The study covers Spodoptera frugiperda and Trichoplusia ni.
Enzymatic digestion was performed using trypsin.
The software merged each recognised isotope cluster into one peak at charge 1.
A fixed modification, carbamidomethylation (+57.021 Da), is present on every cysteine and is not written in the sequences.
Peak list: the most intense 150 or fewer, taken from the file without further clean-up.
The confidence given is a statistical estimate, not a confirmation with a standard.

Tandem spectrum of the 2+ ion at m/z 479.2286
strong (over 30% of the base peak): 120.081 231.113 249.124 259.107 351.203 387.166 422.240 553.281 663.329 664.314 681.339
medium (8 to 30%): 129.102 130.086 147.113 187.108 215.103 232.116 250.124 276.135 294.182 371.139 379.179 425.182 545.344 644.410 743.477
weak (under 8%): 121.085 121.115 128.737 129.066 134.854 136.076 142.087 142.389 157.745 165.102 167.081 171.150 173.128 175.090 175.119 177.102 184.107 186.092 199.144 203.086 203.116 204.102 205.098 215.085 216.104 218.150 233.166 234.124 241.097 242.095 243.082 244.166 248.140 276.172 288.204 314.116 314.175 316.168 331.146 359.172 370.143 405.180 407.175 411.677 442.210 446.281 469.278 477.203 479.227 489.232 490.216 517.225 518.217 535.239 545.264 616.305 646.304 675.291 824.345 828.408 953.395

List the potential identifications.
#1 EFQMAGFK [0.99]

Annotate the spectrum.
ion	m/z
imm. F	120.081
imm. F M+1	121.085
AG internal	129.066
y1-H2O	129.102
y1-NH3	130.086
y1	147.113
MA-CO internal	175.090
GF-CO internal	177.102
MA internal	203.086
GF internal	205.098
FQ-CO internal	248.140
a2	249.124
a2 M+1	250.124
b2-H2O	259.107
FQ internal	276.135
y2-H2O	276.172
y2	294.182
QMA internal	331.146
y3	351.203
b3-H2O	387.166
b3	405.180
FQM internal	407.175
y4	422.240
precursor 2+	479.227
y5	553.281
y6-NH3	664.314
y6	681.339
y7	828.408

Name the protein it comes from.
MMS19 nucleotide excision repair protein (LOC118276051, A0A9R0DEC5, Spodoptera frugiperda), residues 444 to 451; number of other genes with the same peptide: 3.

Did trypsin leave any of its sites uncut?
No missed cleavages.